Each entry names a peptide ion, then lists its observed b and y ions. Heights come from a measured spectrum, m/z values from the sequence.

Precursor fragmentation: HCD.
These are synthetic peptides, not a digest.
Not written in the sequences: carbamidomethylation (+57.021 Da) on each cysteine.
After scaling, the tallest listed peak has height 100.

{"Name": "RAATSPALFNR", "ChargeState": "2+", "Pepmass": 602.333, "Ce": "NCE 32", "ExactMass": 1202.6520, "mz_values": [768.4363,1047.5582,175.1190,655.3522,1029.5476,717.4042,976.5211,915.5047,804.4363,487.2623,905.4839,436.2303,228.1455,289.1619,292.6612,328.1797,400.2303,384.7218,299.1826,549.3143,458.2560,620.3515], "intensity_values": [100,92,88,77,56,49,47,45,30,28,27,13,9,8,7,7,7,6,5,5,4,3], "label": ["b8","y10","y1","b7","b10","y6","y9","b9","y7","b5","y8","y3","b2","y2","b6²⁺","b7²⁺","b4","b8²⁺","b3","y4","b9²⁺","y5"]}

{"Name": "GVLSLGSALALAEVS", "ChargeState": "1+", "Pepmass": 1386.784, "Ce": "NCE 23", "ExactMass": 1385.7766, "mz_values": [1281.7413,1182.6729,982.5931,1053.6302,869.5091,798.4720,702.4033,917.4938], "intensity_values": [100,71,58,54,36,17,11,7], "label": ["b14","b13","b11","b12","b10","b9","y7","y10"]}

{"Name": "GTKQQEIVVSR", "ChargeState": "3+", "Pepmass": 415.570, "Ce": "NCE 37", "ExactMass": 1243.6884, "mz_values": [460.2878,361.2194,175.1190,573.3719,262.1510,415.2299,672.3311,543.2885,159.0764,702.4145,830.4730,287.1714,958.5316], "intensity_values": [100,66,42,31,26,12,9,7,6,5,5,4,2], "label": ["y4","y3","y1","y5","y2","b4","b6","b5","b2","y6","y7","b3","y8"]}

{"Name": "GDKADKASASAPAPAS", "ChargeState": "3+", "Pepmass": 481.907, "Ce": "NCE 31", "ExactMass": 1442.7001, "mz_values": [585.7911,274.1397,501.7462,550.2725,106.0499,572.2856,1002.4850,487.2147,177.0870,422.7116,634.3175,686.3468,844.4159,301.1506,372.1878,466.2276,615.3097,669.8361,931.4479,1170.5750,773.3788], "intensity_values": [100,44,32,29,19,18,9,4,3,3,3,3,3,2,2,2,2,2,2,2,1], "label": ["b13²⁺","y3","b11²⁺","b12²⁺","y1","y13²⁺","b11","b5","y2","b9²⁺","b14²⁺","b7","b9","b3","b4","b10²⁺","b6","b15²⁺","b10","b13","b8"]}

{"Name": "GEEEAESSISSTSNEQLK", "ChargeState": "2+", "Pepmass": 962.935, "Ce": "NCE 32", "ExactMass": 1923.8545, "mz_values": [993.4847,1280.6328,187.0713,1106.5688,1193.6008,316.1139,906.4527,1409.6754,819.4207,718.3730,517.2980,1480.7125,445.1565,631.3409,147.1128,388.2554,516.1936,260.1969,645.2362], "intensity_values": [100,43,42,30,29,26,26,21,19,17,13,13,11,11,10,10,10,7,7], "label": ["y9","y12","b2","y10","y11","b3","y8","y13","y7","y6","y4","y14","b4","y5","y1","y3","b5","y2","b6"]}

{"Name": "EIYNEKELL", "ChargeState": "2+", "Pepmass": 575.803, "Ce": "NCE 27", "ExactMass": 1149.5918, "mz_values": [906.4203,1019.5044,132.1019,777.3777,245.1860,453.7138,389.1925,243.1339,374.2286,520.2402], "intensity_values": [100,29,26,24,19,12,8,2,2,2], "label": ["b7","b8","y1","b6","y2","b7²⁺","b6²⁺","b2","y3","b4"]}

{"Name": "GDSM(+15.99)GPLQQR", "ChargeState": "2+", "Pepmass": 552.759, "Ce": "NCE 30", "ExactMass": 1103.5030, "mz_values": [698.3944,641.3729,303.1775,431.2361,423.2185,466.7346,175.1190,260.0877,845.4298,321.1901,544.3202,173.0557,407.1231,349.7008,464.1446,932.4619,674.2814], "intensity_values": [100,43,25,20,13,13,11,10,7,6,5,4,4,3,3,3,2], "label": ["y6","y5","y2","y3","y7²⁺","y8²⁺","y1","b3","y7","y5²⁺","y4","b2","b4","y6²⁺","b5","y8","b7"]}

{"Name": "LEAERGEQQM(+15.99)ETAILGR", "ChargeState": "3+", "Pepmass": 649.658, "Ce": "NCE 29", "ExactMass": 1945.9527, "mz_values": [852.9203,630.3933,759.4359,243.1339,529.3456,458.3085,913.4374,917.4416,345.2245,785.3788,906.4713,232.1404,1041.4960,521.2516,594.7693,817.4017,599.3148,752.8805,175.1190,314.1711,453.7393,457.2223,659.2906,709.8145,1034.5299,517.7686,656.3362,745.3330,1188.5314,443.2137,1317.5740], "intensity_values": [100,70,61,56,54,38,38,35,33,30,21,20,20,17,14,12,9,9,6,6,6,6,4,4,4,3,3,2,2,1,1], "label": ["y15²⁺","y6","y7","b2","y5","y4","b8","y16²⁺","y3","b7","y8","y2","b9","b9²⁺","b10²⁺","y14²⁺","b5","y13²⁺","y1","b3","y8²⁺","b8²⁺","b11²⁺","b12²⁺","y9","y9²⁺","b6","b13²⁺","b10","b4","b11"]}

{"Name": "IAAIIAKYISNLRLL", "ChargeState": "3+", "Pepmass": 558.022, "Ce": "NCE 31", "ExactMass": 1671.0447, "mz_values": [744.4691,779.9876,185.1284,991.5935,256.1656,652.4084,715.4461,828.5302,708.9505,369.2496,595.8664,560.3478,1190.7256,1119.6885,628.4141,401.2871,844.5291,714.4403], "intensity_values": [100,89,88,55,53,51,47,34,29,27,25,22,16,15,11,8,5,4], "label": ["y13²⁺","y14²⁺","b2","y8","b3","y11²⁺","y6","y7","y12²⁺","b4","y10²⁺","y9²⁺","y10","y9","y5","y3","b8","b13²⁺"]}

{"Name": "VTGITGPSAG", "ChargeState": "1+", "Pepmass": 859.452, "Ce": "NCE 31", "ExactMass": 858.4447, "mz_values": [331.1612,388.1827,489.2303,529.2980,472.2766,258.1448,201.1234,371.2289,784.4199], "intensity_values": [100,61,55,19,17,12,11,9,9], "label": ["y4","y5","y6","b6","b5","b3","b2","b4","b9"]}

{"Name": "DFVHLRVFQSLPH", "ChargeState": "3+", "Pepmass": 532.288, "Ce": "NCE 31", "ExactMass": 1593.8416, "mz_values": [253.1295,156.0768,617.3462,263.1026,548.8167,615.3250,666.8804,571.8089,384.7112,453.2456,671.8669,492.2747,434.2454,499.2299,581.3042,366.2136,362.1711,507.7796,1229.6426,612.3140,740.4146,1342.7267], "intensity_values": [100,86,69,50,42,34,30,15,9,9,9,8,6,6,6,5,4,4,3,2,2,2], "label": ["y2","y1","y10²⁺","b2","y9²⁺","b10²⁺","y11²⁺","b9²⁺","b6²⁺","y4","b11²⁺","y8²⁺","b7²⁺","b4","y5","y3","b3","b8²⁺","b10","b5","y12²⁺","b11"]}

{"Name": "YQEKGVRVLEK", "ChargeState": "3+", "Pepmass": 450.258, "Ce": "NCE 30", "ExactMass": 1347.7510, "mz_values": [529.3218,147.1128,601.8300,292.1292,593.3511,464.8005,800.4988,400.7531,537.3087,743.4774,276.1554,480.7667,372.2423,421.1718,431.2325,644.4090,928.5938,389.2395,1073.6102], "intensity_values": [100,72,57,42,42,32,26,16,16,11,8,8,7,7,6,6,5,4,4], "label": ["y9²⁺","y1","b10²⁺","b2","y10²⁺","y8²⁺","y7","y7²⁺","b9²⁺","y6","y2","b8²⁺","y6²⁺","b3","b7²⁺","y5","y8","y3","b9"]}

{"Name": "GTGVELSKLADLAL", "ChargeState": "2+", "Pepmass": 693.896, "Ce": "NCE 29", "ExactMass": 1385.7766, "mz_values": [1071.5681,203.1390,1072.6249,536.2877,1184.6521,830.4982,132.1019,315.1663,943.5823,956.5411,592.8297,557.2930,885.5040,1255.6892,444.2089,159.0764,743.4662,216.0979,1228.7147,644.3250,772.4199,316.2231,431.2500,478.7742,615.3712,443.2556,502.2871,1171.6932], "intensity_values": [100,91,86,54,47,44,42,36,34,31,25,21,20,18,17,13,13,10,10,9,9,6,3,3,3,2,2,2], "label": ["b11","y2","y10","b11²⁺","b12","y8","y1","b4","y9","b10","b12²⁺","b6","b9","b13","b5","b2","y7","b3","y12","b7","b8","y3","y4","b10²⁺","y6","b9²⁺","y5","y11"]}